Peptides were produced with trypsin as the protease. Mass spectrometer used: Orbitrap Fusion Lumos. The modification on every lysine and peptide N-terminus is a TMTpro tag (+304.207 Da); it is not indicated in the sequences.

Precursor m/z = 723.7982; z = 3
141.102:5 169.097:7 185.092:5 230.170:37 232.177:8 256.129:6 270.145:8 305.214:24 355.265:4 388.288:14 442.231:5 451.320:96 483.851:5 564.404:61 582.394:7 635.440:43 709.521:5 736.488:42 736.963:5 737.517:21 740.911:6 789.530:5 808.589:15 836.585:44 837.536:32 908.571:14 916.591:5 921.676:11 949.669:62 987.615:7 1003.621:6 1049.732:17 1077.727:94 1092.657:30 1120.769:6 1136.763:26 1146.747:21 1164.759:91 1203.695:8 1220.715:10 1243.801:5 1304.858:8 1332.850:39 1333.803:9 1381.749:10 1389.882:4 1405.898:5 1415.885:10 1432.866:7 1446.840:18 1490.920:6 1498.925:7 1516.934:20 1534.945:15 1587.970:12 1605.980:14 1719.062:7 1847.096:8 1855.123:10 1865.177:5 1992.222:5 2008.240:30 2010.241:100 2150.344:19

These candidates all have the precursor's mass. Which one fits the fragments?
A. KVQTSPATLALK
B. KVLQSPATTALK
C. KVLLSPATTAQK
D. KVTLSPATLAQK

Answer: B (KVLQSPATTALK). Match counts for b and y ions: 10 for A, 19 for B, 8 for C and 6 for D.

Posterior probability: 0.99
Ions assigned: 451.320 = y1; 1077.727 = b4; 1164.759 = b5; 949.669 = b3; 564.404 = y2; 836.585 = b2; 635.440 = y3; 736.488 = y4; 1332.850 = b7; 837.536 = y5; 1092.657 = y8; 1136.763 = a5; 305.214 = whole tag; 737.517 = b1; 1146.747 = b5-H2O; 1516.934 = b9-H2O; 1049.732 = a4; 808.589 = a2; 1534.945 = b9; 1605.980 = b10; 908.571 = y6; 1587.970 = b10-H2O; 921.676 = a3; 1415.885 = b8-H2O; 1220.715 = y9; 1333.803 = y10; 1203.695 = y9-NH3; 1304.858 = a7; 270.145 = int(PAT); 987.615 = y7-H2O; 169.097 = int(PA); 1432.866 = y11; 1719.062 = b11; 256.129 = int(SPA); 1243.801 = b6-H2O; 709.521 = a1; 141.102 = int(PA-CO); 442.231 = int(PATTA); 185.092 = int(SP)